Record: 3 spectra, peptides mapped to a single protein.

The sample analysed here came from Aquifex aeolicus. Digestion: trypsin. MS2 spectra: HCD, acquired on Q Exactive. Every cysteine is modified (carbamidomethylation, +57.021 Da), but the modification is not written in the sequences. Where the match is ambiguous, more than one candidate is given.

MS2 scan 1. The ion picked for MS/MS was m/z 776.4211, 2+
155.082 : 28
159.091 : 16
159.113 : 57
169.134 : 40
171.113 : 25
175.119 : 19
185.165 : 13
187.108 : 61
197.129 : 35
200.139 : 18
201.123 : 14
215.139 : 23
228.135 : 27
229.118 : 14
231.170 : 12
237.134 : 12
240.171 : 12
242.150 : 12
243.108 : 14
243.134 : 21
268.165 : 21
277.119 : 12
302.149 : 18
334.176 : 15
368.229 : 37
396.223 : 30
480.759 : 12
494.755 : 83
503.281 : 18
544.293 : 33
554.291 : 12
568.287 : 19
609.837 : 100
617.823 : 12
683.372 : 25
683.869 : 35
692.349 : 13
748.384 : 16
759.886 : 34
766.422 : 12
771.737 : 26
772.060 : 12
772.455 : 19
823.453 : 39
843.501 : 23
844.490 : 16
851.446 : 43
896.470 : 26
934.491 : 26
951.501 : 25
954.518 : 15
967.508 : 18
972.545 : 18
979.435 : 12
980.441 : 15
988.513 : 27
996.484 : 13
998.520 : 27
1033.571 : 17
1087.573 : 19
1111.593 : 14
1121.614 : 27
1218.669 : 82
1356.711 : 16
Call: SVFPGIQGGPLMHVI 0.99
Matched peaks:
mz,ion
159.113,a2
187.108,b2
231.170,y2
243.108,int(QGG)
268.165,int(PGI)
302.149,int(FPG)
334.176,b3
368.229,y3
396.223,int(PGIQ)
609.837,y12^2+
683.372,y13^2+
683.869,y13^2+ 13C
766.422,y7
823.453,y8
934.491,y9-NH3
951.501,y9
1121.614,y11
1218.669,y12

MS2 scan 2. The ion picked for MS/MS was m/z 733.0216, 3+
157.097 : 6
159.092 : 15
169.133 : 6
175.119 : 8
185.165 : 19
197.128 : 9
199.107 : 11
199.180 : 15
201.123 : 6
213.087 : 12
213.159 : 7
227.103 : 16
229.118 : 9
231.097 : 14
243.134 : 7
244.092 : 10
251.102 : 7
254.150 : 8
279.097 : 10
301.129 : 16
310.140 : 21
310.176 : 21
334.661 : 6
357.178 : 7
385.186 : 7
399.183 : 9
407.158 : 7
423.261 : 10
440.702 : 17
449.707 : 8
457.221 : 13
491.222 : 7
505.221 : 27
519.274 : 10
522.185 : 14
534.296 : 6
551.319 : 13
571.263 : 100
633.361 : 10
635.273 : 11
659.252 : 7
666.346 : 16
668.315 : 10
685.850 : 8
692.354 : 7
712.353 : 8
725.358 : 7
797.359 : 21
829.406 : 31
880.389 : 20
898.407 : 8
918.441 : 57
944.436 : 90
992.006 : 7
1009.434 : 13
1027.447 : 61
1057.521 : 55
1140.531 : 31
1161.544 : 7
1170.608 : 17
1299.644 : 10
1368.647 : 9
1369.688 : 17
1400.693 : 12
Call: HYGVNPETELIDYDQLYK 0.99
Matched peaks:
mz,ion
157.097,int(GV)
199.107,int(PE-CO)
201.123,int(ID-CO)
213.087,int(ET-H2O)
227.103,int(PE)
229.118,int(ID)
231.097,int(ET)
243.134,int(EL)
244.092,int(DQ)
251.102,int(DY-CO)
279.097,int(DY)
301.129,b2
310.176,y2
334.661,b6^2+
357.178,int(DQL)
399.183,b7^2+
407.158,int(YDQ)
423.261,y3
440.702,b8-H2O^2+
449.707,b8^2+
457.221,b4
505.221,b9-H2O^2+
522.185,int(DYDQ)
534.296,y4-NH3
551.319,y4
571.263,b5
666.346,y5
668.315,b6
797.359,b7
829.406,y6
880.389,b8-H2O
898.407,b8
944.436,y7
1009.434,b9-H2O
1027.447,b9
1057.521,y8
1140.531,b10
1170.608,y9
1299.644,y10
1368.647,b12
1400.693,y11

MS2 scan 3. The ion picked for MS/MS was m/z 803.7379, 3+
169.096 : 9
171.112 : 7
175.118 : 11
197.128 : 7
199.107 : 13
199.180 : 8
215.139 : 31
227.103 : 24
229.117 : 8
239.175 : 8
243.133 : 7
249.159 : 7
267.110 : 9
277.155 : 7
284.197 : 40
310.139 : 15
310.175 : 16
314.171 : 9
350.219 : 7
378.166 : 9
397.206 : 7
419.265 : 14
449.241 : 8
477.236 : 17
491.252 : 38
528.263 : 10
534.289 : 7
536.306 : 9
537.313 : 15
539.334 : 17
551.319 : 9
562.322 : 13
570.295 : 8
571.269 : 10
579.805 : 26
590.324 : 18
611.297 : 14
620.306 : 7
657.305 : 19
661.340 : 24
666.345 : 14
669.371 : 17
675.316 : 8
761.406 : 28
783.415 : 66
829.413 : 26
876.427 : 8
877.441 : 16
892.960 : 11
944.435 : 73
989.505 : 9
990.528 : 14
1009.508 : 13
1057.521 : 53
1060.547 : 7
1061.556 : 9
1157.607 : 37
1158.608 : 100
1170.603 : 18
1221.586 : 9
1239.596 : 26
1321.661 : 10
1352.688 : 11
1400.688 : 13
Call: VIHYGVNPETELIDYDQLYK 0.99
Matched peaks:
mz,ion
310.175,y2
350.219,b3
534.289,y4-NH3
551.319,y4
611.297,b11-H2O^2+
620.306,b11^2+
666.345,y5
669.371,b6
783.415,b7
829.413,y6
944.435,y7
1009.508,b9
1057.521,y8
1170.603,y9
1221.586,b11-H2O
1239.596,b11
1352.688,b12
1400.688,y11

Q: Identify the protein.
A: Serine hydroxymethyltransferase (glyA, O66776).

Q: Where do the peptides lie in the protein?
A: VIHYGVNPETELIDYDQLYK (138-157), HYGVNPETELIDYDQLYK (140-157), SVFPGIQGGPLMHVI (249-263).

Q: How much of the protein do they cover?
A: The peptides include 35 of the 428 residues of the protein (8%).